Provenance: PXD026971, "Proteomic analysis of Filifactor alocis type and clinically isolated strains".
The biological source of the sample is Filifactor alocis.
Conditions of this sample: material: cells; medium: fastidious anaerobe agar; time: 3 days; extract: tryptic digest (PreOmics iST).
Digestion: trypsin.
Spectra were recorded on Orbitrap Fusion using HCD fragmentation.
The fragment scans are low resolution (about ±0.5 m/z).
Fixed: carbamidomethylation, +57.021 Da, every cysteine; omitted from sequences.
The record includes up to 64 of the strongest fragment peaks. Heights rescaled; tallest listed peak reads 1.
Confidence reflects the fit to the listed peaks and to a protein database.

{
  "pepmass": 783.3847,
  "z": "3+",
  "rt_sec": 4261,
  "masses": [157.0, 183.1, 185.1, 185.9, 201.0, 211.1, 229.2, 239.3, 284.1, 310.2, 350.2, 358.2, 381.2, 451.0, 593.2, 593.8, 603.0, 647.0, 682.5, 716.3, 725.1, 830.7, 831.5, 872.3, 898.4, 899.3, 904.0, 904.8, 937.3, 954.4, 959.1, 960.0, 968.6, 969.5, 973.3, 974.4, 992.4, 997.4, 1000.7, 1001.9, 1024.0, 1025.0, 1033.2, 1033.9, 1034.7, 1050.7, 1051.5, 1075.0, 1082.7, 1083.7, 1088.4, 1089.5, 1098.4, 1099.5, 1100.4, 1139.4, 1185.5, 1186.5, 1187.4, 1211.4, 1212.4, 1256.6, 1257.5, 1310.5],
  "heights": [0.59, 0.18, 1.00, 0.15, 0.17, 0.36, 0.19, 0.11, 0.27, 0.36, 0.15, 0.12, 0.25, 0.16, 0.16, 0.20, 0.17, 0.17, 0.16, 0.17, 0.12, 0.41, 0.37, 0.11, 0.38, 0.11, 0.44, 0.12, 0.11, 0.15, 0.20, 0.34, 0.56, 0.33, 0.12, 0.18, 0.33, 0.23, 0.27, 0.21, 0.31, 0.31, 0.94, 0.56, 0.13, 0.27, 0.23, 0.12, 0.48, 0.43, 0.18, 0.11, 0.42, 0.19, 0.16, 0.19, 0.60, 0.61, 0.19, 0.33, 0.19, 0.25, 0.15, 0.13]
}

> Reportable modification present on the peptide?
Yes, this peptide carries oxidation on M6.

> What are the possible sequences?
ALVEEM(+15.99)GYEVLTVDTSEYRK, probability 99%

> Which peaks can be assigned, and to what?
a2: 157.0
b2: 185.1
b3: 284.1
y15+++: 603.0
y11-H2O++: 647.0
y5: 682.5
y14++: 830.7
y7: 898.4
y7 isotope: 899.3
y15++: 904.0
y16++: 968.6
y8: 997.4
y17++: 1033.2
y18++: 1082.7
y9: 1098.4
y9 isotope: 1099.5
y19++: 1139.4
y10: 1211.4
y10 isotope: 1212.4
y11: 1310.5

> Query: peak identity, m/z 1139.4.
It is y19++ at m/z 1139.4: the last 19 residues (LVEEMGYEVLTVDTSEYRK), charge 2+.

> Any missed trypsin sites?
Yes; the enzyme missed 1, after R19.

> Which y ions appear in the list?
y5, y7, y8, y9, y10, y11, y14, y15, y16, y17, y18 and y19.